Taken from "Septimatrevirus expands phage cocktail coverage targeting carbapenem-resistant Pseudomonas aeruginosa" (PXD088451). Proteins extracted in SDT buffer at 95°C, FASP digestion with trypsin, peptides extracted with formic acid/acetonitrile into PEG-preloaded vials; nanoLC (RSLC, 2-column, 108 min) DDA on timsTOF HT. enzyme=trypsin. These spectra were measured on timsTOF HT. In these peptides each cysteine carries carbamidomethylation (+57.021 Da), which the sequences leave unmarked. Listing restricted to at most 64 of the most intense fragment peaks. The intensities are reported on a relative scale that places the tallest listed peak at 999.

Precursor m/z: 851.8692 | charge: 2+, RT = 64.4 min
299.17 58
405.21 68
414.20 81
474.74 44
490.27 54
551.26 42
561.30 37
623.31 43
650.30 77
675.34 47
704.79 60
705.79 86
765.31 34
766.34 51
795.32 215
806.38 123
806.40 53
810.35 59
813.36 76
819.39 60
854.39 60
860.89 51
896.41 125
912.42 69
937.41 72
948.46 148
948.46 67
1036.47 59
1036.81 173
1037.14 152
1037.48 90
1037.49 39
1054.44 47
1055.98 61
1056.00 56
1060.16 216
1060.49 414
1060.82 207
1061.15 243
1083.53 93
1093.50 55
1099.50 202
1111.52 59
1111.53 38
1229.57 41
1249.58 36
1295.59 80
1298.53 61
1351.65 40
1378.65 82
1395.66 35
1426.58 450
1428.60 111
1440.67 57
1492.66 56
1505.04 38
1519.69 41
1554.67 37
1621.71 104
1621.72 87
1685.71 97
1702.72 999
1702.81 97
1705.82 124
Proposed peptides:
#1 LYQN(deam)MDMMNADISR (medium, 75%)
Neutral mass: 1701.724 Da
Assigned peaks:
m/z 405.21: b(3)
m/z 490.27: y(4)
m/z 561.30: y(5)
m/z 675.34: y(6)
m/z 704.79: y(12)-H2O 2+
m/z 795.32: y(13) 2+
m/z 806.38: y(7)
m/z 937.41: y(8)
m/z 1298.53: y(11)
m/z 1426.58: y(12)
m/z 1702.72: p